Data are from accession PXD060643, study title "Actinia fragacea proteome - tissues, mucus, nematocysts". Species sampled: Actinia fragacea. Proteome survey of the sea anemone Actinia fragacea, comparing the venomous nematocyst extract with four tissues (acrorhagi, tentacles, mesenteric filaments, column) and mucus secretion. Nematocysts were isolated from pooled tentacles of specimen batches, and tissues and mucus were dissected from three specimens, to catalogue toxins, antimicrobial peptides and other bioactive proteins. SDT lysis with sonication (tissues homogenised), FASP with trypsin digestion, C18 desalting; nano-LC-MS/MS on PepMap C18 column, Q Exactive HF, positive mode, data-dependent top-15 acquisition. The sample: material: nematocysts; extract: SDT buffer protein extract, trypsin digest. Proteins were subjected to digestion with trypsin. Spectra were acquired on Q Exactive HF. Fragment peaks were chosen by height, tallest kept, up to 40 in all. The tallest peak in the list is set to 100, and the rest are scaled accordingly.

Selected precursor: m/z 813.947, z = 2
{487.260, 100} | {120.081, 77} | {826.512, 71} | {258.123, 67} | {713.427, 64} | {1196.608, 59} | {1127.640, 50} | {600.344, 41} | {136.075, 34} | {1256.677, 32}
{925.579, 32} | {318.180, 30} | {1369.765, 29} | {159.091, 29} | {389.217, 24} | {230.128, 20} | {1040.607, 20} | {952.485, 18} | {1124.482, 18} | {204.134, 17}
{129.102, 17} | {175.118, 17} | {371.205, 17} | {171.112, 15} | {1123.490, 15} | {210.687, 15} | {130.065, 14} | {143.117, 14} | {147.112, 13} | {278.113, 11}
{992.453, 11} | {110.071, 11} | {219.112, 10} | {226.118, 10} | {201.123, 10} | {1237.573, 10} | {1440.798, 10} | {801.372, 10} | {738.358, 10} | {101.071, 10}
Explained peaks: -
Sequence: not identified
Observed mass: 1625.879 Da